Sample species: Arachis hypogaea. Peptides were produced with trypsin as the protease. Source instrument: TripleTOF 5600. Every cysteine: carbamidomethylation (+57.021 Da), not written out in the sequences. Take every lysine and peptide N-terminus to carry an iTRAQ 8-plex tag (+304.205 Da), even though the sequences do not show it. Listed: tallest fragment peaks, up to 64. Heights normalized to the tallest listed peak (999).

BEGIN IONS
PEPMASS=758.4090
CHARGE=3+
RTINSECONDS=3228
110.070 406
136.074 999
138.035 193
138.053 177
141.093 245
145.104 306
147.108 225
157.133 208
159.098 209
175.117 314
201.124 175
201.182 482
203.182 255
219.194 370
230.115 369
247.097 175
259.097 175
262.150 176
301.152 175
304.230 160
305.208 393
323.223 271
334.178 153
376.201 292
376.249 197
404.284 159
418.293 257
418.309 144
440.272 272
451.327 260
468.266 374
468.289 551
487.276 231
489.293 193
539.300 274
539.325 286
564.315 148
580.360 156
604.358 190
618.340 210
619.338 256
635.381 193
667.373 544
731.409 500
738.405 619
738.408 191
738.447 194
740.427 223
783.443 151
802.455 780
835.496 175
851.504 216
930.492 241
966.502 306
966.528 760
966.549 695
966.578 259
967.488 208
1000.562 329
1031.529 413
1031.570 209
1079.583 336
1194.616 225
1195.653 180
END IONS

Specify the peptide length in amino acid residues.
17 amino acid residues.

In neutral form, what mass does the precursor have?
2272.205 Da, obtained as 3 × (m/z − 1.00728).

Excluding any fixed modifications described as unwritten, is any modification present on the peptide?
Nope.

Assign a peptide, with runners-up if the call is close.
{"YAQAIDLYTQAIELNSR": "99%"}

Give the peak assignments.
immonium Y (136.074) | y1 (175.117) | y2 (262.150) | y5-NH3++ (301.152) | y3 (376.201) | a1 (440.272) | b3 (667.373) | y6 (731.409) | b4 (738.408) | y7 (802.455) | b5 (851.504) | y8 (930.492) | b6 (966.528) | y9 (1031.529) | b7 (1079.583) | y10 (1194.616)

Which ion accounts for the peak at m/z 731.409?
The peak at m/z 731.409 comes from y6, that is, the last 6 residues (IELNSR), charge 1+.

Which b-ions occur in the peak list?
b3, b4, b5, b6 and b7.

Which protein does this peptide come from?
Serine/threonine-protein phosphatase 5 (Ahy_B01g051504, A0A445AM10), residues 27 to 43; number of other genes with the same peptide: 1.